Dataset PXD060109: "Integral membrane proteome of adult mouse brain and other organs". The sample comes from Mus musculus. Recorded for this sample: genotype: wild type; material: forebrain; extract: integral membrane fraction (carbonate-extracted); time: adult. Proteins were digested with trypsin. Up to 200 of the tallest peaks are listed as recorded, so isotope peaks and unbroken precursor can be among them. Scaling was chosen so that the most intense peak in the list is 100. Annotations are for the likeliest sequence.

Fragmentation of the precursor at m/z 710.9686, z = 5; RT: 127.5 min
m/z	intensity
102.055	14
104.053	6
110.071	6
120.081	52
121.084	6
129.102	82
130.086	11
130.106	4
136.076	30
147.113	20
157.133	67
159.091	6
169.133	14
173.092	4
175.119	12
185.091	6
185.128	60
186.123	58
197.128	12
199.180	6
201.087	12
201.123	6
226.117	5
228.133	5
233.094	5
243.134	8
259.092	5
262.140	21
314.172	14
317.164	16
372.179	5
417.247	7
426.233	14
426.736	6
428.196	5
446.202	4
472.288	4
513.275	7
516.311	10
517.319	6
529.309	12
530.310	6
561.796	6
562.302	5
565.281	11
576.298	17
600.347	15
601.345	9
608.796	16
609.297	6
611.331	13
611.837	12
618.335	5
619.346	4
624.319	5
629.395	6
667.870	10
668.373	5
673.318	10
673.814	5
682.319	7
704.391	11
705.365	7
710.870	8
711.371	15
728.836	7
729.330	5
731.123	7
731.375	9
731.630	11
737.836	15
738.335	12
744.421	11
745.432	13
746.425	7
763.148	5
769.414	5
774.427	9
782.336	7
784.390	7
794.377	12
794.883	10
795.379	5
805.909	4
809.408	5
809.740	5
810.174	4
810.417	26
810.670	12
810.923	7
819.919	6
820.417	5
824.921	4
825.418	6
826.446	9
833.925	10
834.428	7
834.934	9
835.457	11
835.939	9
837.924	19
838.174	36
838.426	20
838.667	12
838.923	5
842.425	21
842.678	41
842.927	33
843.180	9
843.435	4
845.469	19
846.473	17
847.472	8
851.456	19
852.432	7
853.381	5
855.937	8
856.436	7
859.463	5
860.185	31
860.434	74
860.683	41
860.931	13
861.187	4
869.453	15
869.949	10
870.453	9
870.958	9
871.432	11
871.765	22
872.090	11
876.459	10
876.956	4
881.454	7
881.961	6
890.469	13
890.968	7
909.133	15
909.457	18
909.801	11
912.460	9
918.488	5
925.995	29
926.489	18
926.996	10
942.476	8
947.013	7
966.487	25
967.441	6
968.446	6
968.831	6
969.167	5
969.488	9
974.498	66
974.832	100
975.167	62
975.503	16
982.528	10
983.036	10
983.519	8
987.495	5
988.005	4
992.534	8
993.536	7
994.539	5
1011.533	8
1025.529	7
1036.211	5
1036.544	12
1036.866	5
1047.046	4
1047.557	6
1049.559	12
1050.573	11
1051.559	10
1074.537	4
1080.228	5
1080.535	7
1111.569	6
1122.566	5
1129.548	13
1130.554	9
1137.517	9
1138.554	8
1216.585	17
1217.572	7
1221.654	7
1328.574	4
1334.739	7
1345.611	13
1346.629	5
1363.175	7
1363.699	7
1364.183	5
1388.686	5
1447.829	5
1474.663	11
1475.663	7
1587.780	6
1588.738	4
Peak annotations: y1 +K (147.113), y2 +D (262.140), y5 +NTV (576.298), y6 +K (704.391), y7 +F (851.456), y7^2 (426.233), y8 +D (966.487), y9 +Y (1129.548), y9^2 (565.281), y10 +S (1216.585), y10^2 (608.796), y11 +E (1345.611), y11^2 (673.318), y12 +E (1474.663), y12^2 (737.836), y13^2 +I (794.377), y20^3 (809.408), y21^3 +E (852.432), y22^3 +G (871.432), y23^2 +L (1363.175), y23^3 (909.133), y25^3 +PV (974.498), y27^3 +GK (1036.211), b2 +IA (185.128), b3 +E (314.172), b8 (826.446), b16^2 (876.459), b17^2 +V (925.995), b18^2 +I (982.528), y1-H2O (129.102), y1-NH3 (130.086), y12-H2O^2 (728.836), a2 (157.133), int(PV-CO) (169.133), int(AE-CO) (173.092), int(GK) (186.123), int(PV) (197.128), int(AE) (201.087), int(TV) (201.123), int(LE) (243.134), int(EE) (259.092), int(MGK) (317.164), int(IEE) (372.179), int(NRLE) (513.275), imm. E (102.055), imm. M (104.053), imm. F (120.081), imm. Y (136.076), imm. F M+1 (121.084), y1-H2O M+1 (130.106), y7^2 M+1 (426.736), y10^2 M+1 (609.297), y11^2 M+1 (673.814), y12^2 M+1 (738.335), y13^2 M+1 (794.883), y13^2 M+2 (795.379), y20^3 M+1 (809.740), y22^3 M+1 (871.765), b16^2 M+1 (876.956), b17^2 M+1 (926.489), b17^2 M+2 (926.996), y25^3 M+1 (974.832), y25^3 M+2 (975.167), y25^3 M+3 (975.503), b18^2 M+1 (983.036), y27^3 M+1 (1036.544), y9 M+1 (1130.554), y12 M+1 (1475.663)
Leading candidate: IAEMGKPVLGENNRLEVIIEESYDFKNTVDK
Chance of being right: 0.99
Mods: none
Error: +1.2 ppm
Bond coverage: 21 of 30
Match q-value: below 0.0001
Measured neutral mass: 3549.807 Da
Residues whose order the peaks leave open: I1-A2, G5-K6, P7-V8, N12-E16, N27-V29
Another precursor seems to contribute: GYHYM(+15.99)LANLGFTDIVLER/3 at m/z 710.02, with y1 (175.119), y3 (417.247), y4 (516.311), y5 (629.395), y6 (744.421), y7 (845.469), y8 (992.534), y9 (1049.559)